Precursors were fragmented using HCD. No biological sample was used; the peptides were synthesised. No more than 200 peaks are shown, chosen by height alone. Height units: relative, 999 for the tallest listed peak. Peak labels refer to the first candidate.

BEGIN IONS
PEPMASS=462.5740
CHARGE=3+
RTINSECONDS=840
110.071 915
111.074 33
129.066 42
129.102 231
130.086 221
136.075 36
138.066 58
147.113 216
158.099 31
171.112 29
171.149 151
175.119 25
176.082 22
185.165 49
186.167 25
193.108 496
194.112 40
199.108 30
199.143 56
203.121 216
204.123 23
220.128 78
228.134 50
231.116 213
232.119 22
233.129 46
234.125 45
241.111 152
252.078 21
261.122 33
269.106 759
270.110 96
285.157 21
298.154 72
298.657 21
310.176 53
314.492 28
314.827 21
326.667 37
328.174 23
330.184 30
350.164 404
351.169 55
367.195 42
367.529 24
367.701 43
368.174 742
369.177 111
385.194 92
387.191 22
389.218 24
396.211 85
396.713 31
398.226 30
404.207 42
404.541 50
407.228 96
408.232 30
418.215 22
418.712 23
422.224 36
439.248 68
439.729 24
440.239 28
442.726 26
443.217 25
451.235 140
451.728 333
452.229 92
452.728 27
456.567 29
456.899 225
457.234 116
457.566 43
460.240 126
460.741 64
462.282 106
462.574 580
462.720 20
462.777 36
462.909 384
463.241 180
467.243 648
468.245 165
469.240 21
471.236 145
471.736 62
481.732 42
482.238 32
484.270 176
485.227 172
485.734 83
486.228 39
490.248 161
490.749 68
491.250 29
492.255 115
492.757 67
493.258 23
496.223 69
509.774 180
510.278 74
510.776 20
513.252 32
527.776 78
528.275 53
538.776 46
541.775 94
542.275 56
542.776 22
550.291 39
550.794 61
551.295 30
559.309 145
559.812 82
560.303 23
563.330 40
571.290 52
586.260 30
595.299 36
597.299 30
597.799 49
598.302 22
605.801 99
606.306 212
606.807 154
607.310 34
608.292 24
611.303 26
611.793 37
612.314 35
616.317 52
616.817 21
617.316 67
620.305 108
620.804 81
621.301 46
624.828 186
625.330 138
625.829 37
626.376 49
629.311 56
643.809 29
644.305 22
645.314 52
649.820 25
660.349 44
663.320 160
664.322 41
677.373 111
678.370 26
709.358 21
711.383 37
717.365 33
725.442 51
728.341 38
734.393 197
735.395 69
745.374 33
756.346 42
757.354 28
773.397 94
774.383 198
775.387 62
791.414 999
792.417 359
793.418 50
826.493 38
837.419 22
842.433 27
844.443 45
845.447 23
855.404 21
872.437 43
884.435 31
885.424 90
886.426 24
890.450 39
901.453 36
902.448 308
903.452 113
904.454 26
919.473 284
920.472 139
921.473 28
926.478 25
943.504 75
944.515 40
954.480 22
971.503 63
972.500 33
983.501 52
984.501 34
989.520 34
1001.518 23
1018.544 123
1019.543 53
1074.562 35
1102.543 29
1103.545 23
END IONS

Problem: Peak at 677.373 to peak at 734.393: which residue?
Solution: The step is 57.020; glycine (G) has residue mass 57.021 and matches it.

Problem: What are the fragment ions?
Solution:
y1 +K: 147.11
y2 +Y: 310.18
y3 +P: 407.23
y4 +R: 563.33
y5 +N: 677.37
y6 +G: 734.39
y6 2+: 367.70
y7 +G: 791.41
y7 2+: 396.21
y8 +Q: 919.47
y8 2+: 460.24
y9 +V: 1018.54
y9 2+: 509.77
y10 2+ +V: 559.31
y11 2+ +M: 624.83
b2 +HM: 269.11
b3 +V: 368.17
b4 +V: 467.24
b4 2+: 234.13
b5 +Q: 595.30
b5 2+: 298.15
b6 2+ +G: 326.67
b9 2+ +GNR: 490.25
b10 2+ +P: 538.78
b11 2+ +Y: 620.31
y1-H2O: 129.10
y1-NH3: 130.09
y3-H2O: 389.22
y5-NH3: 660.35
y6-NH3: 717.37
y7-NH3: 774.38
y8-NH3: 902.45
y8-NH3 2+: 451.73
y9-NH3: 1001.52
y10-NH3 2+: 550.79
y11-NH3 2+: 616.32
b3-H2O: 350.16
b9-NH3 2+: 481.73
b11-H2O 2+: 611.30
b11-NH3 2+: 611.79
a2: 241.11
a4: 439.25
prec-H2O 3+: 456.57
prec-NH3 3+: 456.90
prec 3+: 462.57
internal VV-CO: 171.15
internal VV: 199.14
internal MV-CO: 203.12
internal VQ: 228.13
internal MV: 231.12
internal PY-CO: 233.13
internal PY: 261.12
internal VQG: 285.16
internal GNR: 328.17
internal MVV: 330.18
internal GGNR: 385.19
H immonium: 110.07
Y immonium: 136.08
H immonium 13C: 111.07
internal MV-CO 13C: 204.12
internal MV 13C: 232.12
b2 13C: 270.11
b5 2+ 13C: 298.66
b3-H2O 13C: 351.17
b3 13C: 369.18
y7 2+ 13C: 396.71
y3 13C: 408.23
y8-NH3 2+ 13C: 452.23
y8-NH3 2+ 13C2: 452.73
prec-NH3 3+ 13C: 457.23
prec-NH3 3+ 13C2: 457.57
y8 2+ 13C: 460.74
prec 3+ 13C: 462.91
prec 3+ 13C2: 463.24
b4 13C: 468.25
b9-NH3 2+ 13C: 482.24
b9 2+ 13C: 490.75
b9 2+ 13C2: 491.25
y9 2+ 13C: 510.28
y9 2+ 13C2: 510.78
y10-NH3 2+ 13C: 551.30
y10 2+ 13C: 559.81
y11-NH3 2+ 13C: 616.82
b11 2+ 13C: 620.80
b11 2+ 13C2: 621.30
y11 2+ 13C: 625.33
y11 2+ 13C2: 625.83
y6 13C: 735.40
y7-NH3 13C: 775.39
y7 13C: 792.42
y7 13C2: 793.42
y8-NH3 13C: 903.45
y8-NH3 13C2: 904.45
y8 13C: 920.47
y8 13C2: 921.47
y9 13C: 1019.54

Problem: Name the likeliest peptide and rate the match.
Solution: HMVVQGGNRPYK (almost certain, 99%)

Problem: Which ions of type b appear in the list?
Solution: b2, b3, b4, b5, b6, b9, b10 and b11.

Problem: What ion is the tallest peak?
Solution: It is y7 at m/z 791.414: the last 7 residues (GGNRPYK), charge 1+.

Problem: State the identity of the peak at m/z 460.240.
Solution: The peak at m/z 460.240 belongs to y8 2+, i.e. the last 8 residues (QGGNRPYK), charge 2+.

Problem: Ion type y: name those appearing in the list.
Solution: y1, y2, y3, y4, y5, y6, y7, y8, y9, y10 and y11.